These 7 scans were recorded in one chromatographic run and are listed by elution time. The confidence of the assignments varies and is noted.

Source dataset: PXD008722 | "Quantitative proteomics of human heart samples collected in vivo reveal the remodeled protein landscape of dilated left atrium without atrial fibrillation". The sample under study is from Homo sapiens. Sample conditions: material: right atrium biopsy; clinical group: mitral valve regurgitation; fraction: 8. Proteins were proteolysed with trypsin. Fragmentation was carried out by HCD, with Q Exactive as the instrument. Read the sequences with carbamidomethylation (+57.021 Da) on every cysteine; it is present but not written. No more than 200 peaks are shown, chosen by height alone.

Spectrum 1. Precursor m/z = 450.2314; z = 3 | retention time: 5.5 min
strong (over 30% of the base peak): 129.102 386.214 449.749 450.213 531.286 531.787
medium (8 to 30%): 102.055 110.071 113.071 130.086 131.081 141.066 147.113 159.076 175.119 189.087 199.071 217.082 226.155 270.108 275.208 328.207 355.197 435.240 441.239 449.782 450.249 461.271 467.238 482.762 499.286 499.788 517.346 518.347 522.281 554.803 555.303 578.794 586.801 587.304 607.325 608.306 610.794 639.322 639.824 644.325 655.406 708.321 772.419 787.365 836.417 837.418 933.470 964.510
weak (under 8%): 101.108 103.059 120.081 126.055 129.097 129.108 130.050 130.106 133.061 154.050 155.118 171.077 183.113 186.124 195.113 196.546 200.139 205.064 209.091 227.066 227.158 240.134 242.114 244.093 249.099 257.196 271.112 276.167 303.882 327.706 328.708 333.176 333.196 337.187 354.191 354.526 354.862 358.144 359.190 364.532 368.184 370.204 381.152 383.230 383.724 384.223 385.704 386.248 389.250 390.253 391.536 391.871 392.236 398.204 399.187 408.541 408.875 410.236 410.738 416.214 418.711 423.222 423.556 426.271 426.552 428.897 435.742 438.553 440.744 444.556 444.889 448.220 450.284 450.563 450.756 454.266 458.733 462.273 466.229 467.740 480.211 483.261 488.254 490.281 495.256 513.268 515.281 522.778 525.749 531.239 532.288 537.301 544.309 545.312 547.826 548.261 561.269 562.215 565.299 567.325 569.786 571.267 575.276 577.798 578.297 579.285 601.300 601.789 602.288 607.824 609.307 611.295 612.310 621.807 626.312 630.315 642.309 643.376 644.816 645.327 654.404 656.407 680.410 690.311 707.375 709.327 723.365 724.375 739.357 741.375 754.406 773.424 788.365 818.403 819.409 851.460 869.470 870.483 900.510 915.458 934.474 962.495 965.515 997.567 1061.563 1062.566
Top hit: no peptide assigned

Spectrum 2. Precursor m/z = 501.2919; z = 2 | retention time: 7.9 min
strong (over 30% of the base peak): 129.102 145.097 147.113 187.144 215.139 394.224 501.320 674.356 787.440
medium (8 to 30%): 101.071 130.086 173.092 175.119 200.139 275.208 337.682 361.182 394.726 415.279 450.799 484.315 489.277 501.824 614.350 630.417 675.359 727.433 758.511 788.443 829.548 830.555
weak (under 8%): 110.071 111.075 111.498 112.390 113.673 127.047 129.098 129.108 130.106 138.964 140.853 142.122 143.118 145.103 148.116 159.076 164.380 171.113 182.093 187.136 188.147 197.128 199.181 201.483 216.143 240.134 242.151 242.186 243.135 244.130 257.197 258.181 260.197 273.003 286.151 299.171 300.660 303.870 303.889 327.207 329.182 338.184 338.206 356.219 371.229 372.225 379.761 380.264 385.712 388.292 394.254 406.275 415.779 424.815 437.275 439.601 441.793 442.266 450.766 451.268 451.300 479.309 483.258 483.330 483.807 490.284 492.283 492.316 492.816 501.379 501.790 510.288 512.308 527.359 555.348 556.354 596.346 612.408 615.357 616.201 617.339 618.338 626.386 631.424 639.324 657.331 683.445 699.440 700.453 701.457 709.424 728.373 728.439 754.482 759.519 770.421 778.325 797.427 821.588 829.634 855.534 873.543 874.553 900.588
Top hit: TIIGQKGER
ID confidence: 95%
Chemical formula: C42H76N14O14; Backbone bonds with an ion: 7 of 8; Species: Homo sapiens
Ions assigned: 175.119 is y1, 361.182 is y3, 489.277 is y4, 617.339 is y5, 674.356 is y6, 337.682 is y6²⁺, 787.440 is y7, 394.224 is y7²⁺, 450.766 is y8²⁺, 215.139 is b2, 286.151 is y2-H2O, 300.660 is y5-NH3²⁺, 657.331 is y6-NH3, 770.421 is y7-NH3, 385.712 is y7-NH3²⁺, 197.128 is b2-H2O, 187.144 is a2, 492.283 is parent-H2O²⁺, 143.118 is int(IG-CO), 171.113 is int(IG), 299.171 is int(IGQ), 101.071 is immonium Q, 188.147 is a2 isotope, 216.143 is b2 isotope, 338.184 is y6²⁺ isotope, 394.726 is y7²⁺ isotope, 451.268 is y8²⁺ isotope, 490.284 is y4 isotope, 618.338 is y5 isotope, 675.359 is y6 isotope, 788.443 is y7 isotope
Probable second peptide in the scan: TAAKELLKK, charge 2, m/z 501.32; its peaks: 147.113 is y1, 173.092 is b2, 244.130 is b3, 275.208 is y2, 372.225 is b4, 388.292 is y3, 614.350 is b6, 630.417 is y5, 727.433 is b7, 758.511 is y6, 829.548 is y7, 855.534 is b8, 900.588 is y8

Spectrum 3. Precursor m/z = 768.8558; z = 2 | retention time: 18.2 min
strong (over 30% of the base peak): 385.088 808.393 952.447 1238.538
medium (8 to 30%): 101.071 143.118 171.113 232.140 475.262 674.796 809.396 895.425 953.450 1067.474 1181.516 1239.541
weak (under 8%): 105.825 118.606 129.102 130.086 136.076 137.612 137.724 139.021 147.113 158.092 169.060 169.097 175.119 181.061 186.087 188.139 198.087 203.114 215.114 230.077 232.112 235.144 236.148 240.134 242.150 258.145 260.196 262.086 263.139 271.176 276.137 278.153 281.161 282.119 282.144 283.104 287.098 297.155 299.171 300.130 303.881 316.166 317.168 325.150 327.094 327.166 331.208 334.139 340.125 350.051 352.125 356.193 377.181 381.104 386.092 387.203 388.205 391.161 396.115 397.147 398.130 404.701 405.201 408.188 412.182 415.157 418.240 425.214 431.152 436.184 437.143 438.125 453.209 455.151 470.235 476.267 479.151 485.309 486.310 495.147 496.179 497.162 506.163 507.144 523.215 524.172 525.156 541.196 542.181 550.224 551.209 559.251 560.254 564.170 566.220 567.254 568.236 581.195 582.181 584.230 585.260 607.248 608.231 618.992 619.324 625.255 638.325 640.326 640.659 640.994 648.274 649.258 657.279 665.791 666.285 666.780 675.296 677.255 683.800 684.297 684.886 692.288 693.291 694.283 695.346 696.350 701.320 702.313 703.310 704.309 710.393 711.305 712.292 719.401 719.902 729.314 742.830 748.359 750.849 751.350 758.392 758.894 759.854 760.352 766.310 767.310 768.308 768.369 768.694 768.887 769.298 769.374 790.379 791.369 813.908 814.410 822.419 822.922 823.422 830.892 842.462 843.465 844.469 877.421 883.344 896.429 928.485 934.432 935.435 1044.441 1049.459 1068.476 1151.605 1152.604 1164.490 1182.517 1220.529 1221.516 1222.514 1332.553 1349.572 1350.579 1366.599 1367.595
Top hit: no reliable match

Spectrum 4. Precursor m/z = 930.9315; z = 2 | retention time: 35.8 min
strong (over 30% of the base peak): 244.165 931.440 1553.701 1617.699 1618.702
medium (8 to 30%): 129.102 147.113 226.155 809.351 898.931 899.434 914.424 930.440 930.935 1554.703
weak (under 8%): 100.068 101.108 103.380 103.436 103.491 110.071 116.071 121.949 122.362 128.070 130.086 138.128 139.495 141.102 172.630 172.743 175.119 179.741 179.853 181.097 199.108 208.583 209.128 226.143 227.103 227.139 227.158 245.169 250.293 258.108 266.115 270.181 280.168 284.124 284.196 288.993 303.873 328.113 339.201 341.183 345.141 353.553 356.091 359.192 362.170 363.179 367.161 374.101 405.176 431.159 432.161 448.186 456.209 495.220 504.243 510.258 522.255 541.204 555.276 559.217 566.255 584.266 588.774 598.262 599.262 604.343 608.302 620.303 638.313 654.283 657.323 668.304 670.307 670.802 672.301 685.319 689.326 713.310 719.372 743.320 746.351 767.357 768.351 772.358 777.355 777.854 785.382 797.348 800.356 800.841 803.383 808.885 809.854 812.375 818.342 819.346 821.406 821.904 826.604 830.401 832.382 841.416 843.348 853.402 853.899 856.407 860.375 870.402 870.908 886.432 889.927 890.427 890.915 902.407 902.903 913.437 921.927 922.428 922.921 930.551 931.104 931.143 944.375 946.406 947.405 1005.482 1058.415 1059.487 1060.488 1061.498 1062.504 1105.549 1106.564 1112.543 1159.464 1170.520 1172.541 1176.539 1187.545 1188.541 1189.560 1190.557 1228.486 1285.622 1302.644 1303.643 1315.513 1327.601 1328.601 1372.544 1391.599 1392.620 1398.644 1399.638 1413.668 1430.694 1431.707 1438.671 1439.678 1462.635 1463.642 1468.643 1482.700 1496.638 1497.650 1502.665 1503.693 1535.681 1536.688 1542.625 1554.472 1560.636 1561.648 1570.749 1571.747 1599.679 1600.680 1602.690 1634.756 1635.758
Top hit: no peptide assigned

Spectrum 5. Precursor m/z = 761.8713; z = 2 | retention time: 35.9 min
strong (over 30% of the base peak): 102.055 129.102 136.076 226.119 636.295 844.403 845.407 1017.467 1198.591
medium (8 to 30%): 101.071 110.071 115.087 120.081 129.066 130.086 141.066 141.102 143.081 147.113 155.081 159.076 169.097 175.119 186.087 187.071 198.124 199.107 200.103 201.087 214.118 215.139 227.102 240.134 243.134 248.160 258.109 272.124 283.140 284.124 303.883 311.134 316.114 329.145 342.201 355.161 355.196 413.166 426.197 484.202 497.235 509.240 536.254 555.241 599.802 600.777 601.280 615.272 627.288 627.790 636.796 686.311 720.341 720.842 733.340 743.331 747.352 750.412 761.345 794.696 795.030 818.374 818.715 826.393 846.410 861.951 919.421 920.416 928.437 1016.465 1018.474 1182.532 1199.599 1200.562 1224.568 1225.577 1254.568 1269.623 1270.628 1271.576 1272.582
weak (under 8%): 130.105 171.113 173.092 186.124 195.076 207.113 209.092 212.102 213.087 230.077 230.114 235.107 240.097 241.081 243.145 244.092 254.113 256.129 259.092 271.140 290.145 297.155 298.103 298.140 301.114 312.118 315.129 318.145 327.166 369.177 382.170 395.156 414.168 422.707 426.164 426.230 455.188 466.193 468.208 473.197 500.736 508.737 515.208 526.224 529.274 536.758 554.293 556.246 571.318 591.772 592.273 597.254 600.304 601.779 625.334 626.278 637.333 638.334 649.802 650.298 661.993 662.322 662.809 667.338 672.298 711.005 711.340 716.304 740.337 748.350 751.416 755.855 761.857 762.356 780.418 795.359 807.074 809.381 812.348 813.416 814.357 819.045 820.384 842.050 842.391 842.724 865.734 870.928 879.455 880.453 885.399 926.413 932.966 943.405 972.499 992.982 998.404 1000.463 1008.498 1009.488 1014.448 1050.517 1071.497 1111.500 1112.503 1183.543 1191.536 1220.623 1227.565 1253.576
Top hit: unidentified

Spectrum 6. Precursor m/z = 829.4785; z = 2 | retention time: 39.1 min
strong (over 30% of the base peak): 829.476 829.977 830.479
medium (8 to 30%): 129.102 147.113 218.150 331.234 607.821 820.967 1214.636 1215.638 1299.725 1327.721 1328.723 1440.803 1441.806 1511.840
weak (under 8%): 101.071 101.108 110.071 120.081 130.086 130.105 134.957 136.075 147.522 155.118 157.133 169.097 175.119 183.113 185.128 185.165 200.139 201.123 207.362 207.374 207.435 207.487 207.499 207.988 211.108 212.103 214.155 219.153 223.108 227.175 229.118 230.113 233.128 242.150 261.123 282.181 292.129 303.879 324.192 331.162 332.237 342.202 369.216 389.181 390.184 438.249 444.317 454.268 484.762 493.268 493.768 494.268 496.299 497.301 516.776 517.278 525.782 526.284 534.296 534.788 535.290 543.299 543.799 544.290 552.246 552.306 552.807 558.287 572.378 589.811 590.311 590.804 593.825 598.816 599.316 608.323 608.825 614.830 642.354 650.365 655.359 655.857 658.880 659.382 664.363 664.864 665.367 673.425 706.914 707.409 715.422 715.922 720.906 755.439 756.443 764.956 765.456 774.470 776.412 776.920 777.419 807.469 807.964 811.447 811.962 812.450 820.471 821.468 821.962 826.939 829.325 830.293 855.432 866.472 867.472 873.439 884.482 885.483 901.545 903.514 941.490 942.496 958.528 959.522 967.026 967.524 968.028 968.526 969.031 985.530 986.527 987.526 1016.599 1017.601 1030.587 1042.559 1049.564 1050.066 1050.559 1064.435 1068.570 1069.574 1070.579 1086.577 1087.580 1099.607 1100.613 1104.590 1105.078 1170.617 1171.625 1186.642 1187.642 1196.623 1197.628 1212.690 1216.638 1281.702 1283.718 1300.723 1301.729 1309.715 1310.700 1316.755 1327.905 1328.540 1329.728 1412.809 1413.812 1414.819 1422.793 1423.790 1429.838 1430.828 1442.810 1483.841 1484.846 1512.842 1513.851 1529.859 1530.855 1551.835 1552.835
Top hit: EVIGSRLETTQLLAK
ID confidence: 99%
Chemical formula: C72H128N20O24; Backbone bonds with an ion: 12 of 14; Species: Homo sapiens
Ions assigned: 147.113 is y1, 218.150 is y2, 331.234 is y3, 444.317 is y4, 572.378 is y5, 673.425 is y6, 774.470 is y7, 903.514 is y8, 1016.599 is y9, 1316.755 is y12, 658.880 is y12²⁺, 1429.838 is y13, 715.422 is y13²⁺, 764.956 is y14²⁺, 229.118 is b2, 342.202 is b3, 642.354 is b6, 755.439 is b7, 884.482 is b8, 985.530 is b9, 493.268 is b9²⁺, 1086.577 is b10, 1214.636 is b11, 607.821 is b11²⁺, 1327.721 is b12, 664.363 is b12²⁺, 1440.803 is b13, 720.906 is b13²⁺, 1511.840 is b14, 129.102 is y1-H2O, 130.086 is y1-NH3, 200.139 is y2-H2O, 1299.725 is y12-NH3, 650.365 is y12-NH3²⁺, 1412.809 is y13-NH3, 706.914 is y13-NH3²⁺, 211.108 is b2-H2O, 324.192 is b3-H2O, 369.216 is b7-H2O²⁺, 866.472 is b8-H2O, 967.524 is b9-H2O, 1068.570 is b10-H2O, 534.788 is b10-H2O²⁺, 1196.623 is b11-H2O, 598.816 is b11-H2O²⁺, 1309.715 is b12-H2O, 1310.700 is b12-NH3, 655.359 is b12-H2O²⁺, 1422.793 is b13-H2O, 201.123 is a2, 1186.642 is a11, 1483.841 is a14, 820.471 is parent-H2O²⁺, 820.967 is parent-NH3²⁺, 829.476 is parent²⁺, 157.133 is int(LA-CO), 185.128 is int(LA), 212.103 is int(TQ-H2O), 227.175 is int(LL), 230.113 is int(TQ), 331.162 is int(TTQ), 101.071 is immonium Q, 101.108 is immonium K, 130.105 is y1-H2O isotope, 219.153 is y2 isotope, 332.237 is y3 isotope, 535.290 is b10-H2O²⁺ isotope, 599.316 is b11-H2O²⁺ isotope, 608.323 is b11²⁺ isotope, 608.825 is b11²⁺ 2nd isotope, 655.857 is b12-H2O²⁺ isotope, 659.382 is y12²⁺ isotope, 664.864 is b12²⁺ isotope, 665.367 is b12²⁺ 2nd isotope, 715.922 is y13²⁺ isotope, 756.443 is b7 isotope, 765.456 is y14²⁺ isotope, 821.468 is parent-NH3²⁺ isotope, 821.962 is parent-NH3²⁺ 2nd isotope, 829.977 is parent²⁺ isotope, 830.479 is parent²⁺ 2nd isotope, 867.472 is b8-H2O isotope, 885.483 is b8 isotope, 968.526 is b9-H2O isotope, 1017.601 is y9 isotope, 1069.574 is b10-H2O isotope, 1070.579 is b10-H2O 2nd isotope, 1087.580 is b10 isotope, 1187.642 is a11 isotope, 1197.628 is b11-H2O isotope, 1215.638 is b11 isotope, 1216.638 is b11 2nd isotope, 1300.723 is y12-NH3 isotope, 1301.729 is y12-NH3 2nd isotope, 1328.723 is b12 isotope, 1329.728 is b12 2nd isotope, 1413.812 is y13-NH3 isotope, 1414.819 is y13-NH3 2nd isotope, 1441.806 is b13 isotope, 1442.810 is b13 2nd isotope, 1484.846 is a14 isotope, 1512.842 is b14 isotope, 1513.851 is b14 2nd isotope
Probable second peptide in the scan: QLEEKEALISQLTR, charge 2, m/z 829.46; its peaks: 175.119 is y1, 242.150 is b2, 901.545 is y8, 941.490 is b8, 1030.587 is y9, 1529.859 is y13

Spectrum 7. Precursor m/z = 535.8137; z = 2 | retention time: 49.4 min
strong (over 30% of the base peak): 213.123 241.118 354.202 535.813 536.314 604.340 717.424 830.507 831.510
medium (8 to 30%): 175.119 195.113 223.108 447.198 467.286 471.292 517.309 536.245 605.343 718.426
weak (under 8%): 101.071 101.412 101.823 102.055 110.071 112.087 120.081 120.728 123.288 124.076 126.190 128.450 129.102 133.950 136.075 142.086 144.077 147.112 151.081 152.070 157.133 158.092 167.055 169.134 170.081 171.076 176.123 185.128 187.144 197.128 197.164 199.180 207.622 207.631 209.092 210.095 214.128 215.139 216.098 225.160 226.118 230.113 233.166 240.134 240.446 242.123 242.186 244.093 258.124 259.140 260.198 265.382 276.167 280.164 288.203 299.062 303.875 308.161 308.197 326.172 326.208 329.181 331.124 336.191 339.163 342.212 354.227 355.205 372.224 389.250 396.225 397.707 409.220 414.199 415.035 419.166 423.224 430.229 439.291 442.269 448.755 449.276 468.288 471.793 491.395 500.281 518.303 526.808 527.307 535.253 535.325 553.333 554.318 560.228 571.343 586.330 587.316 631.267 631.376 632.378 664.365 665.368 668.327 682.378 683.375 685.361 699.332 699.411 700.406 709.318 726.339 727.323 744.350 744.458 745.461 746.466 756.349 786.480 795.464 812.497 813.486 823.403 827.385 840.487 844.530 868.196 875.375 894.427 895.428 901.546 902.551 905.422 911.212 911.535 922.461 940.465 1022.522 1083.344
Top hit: no confident match